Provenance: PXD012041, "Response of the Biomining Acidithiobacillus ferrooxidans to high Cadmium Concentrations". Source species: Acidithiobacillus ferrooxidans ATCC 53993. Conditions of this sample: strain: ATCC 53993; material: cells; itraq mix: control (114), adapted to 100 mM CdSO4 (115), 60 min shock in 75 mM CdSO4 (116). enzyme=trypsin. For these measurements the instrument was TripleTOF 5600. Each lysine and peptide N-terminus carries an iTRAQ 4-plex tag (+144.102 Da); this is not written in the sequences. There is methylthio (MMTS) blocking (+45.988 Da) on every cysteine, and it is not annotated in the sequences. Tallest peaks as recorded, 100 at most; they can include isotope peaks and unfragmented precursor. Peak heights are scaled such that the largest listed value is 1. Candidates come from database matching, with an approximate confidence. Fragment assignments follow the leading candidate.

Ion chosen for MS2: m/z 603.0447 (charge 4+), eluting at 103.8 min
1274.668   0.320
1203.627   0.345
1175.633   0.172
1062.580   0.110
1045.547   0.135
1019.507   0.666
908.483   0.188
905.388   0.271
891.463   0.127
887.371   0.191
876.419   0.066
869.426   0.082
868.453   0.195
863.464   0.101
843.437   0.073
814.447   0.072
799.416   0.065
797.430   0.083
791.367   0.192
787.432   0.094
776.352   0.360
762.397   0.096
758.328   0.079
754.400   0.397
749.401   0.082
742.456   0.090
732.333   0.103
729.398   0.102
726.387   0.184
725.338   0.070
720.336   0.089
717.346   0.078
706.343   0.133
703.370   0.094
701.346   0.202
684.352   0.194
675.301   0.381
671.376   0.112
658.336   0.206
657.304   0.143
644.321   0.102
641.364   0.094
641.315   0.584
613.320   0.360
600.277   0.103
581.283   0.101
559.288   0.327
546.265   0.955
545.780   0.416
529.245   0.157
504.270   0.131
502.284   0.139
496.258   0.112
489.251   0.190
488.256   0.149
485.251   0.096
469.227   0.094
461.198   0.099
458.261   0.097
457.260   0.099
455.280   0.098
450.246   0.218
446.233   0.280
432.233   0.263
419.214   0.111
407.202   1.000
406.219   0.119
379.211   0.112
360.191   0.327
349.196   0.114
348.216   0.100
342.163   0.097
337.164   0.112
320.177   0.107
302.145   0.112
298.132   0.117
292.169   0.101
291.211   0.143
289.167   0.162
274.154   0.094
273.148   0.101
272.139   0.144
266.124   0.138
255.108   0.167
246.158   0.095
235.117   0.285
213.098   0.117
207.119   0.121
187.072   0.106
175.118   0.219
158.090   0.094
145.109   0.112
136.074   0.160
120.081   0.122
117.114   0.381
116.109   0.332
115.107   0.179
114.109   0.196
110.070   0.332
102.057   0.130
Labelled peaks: 175.118 (y1); 289.167 (y2); 360.191 (y3); 489.251 (y4); 546.265 (y5); 675.301 (y6); 776.352 (y7); 905.388 (y8); 407.202 (b2); 641.315 (b4); 754.400 (b5); 891.463 (b6); 446.233 (b6++); 1019.507 (b7); 545.780 (b8++); 1203.627 (b9); 1274.668 (b10); 703.370 (b11++); 158.090 (y1-NH3); 272.139 (y2-NH3); 529.245 (y5-NH3); 657.304 (y6-H2O); 758.328 (y7-H2O); 887.371 (y8-H2O); 876.419 (y16-NH3++); 379.211 (a2); 613.320 (a4); 863.464 (a6); 187.072 (internal EG); 235.117 (internal PH); 266.124 (internal HQ); 337.164 (internal HQA); 450.246 (internal LHQA); 684.352 (internal PHLHQA); 110.070 (imm. H); 120.081 (imm. F); 145.109 (intact tag); 114.109 (reporter ion); 115.107 (reporter ion); 116.109 (reporter ion); 117.114 (reporter ion)
First choice: FDPHLHQAIAMVETEGEANR (99%)
PTMs: only the fixed ones
Molecular formula: C101[13C]3H161N30[15N]O33S
Cleavages seen: 17 of 19
Source protein: Protein GrpE (grpE, B5ENA4)
Taxon: Acidithiobacillus ferrooxidans
Order taken from the database: F1-D2, P3-H4